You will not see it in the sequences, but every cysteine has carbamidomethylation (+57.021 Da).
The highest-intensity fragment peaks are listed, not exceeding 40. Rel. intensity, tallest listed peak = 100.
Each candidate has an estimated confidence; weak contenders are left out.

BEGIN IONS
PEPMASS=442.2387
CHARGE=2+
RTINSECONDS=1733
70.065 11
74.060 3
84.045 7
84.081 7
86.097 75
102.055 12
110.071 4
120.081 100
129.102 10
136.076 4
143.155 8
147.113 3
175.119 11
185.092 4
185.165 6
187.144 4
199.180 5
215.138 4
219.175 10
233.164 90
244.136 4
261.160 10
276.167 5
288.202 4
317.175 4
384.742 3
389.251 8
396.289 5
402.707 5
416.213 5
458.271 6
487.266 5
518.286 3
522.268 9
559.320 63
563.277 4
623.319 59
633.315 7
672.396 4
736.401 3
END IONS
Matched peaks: 120.081 -> imm(F) | 233.164 -> a2 | 86.097 -> imm(L/I) | 559.320 -> y5-CH4SO | 623.319 -> y5 | 175.119 -> y1 | 261.160 -> b2 | 522.268 -> y4 | 458.271 -> y4-CH4SO | 215.138 -> int(IT) | 288.202 -> y2 | 187.144 -> int(IT-CO) | 736.401 -> y6 | 74.060 -> imm(T)
Top hit: FITSM[+15.9949]LR (confidence 0.99)
Elemental formula: C39H66N10O11S
Precursor error: -0.5 ppm
Matched intensity: 74%
Cleavages seen: 5 of 6
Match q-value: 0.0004
Precursor neutral mass: 882.463 Da
Order taken from the database: S4-M5

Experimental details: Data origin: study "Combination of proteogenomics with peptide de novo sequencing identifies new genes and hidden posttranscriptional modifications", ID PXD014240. The material is from Sordaria macrospora. The sample: strain: R19027 (wild type); genotype: wild type; genome: PRJNA391581; material: mycelium; time: 7 days; medium: BMM liquid medium; method: trypsin digestion, pH 8. The proteins had been digested by trypsin.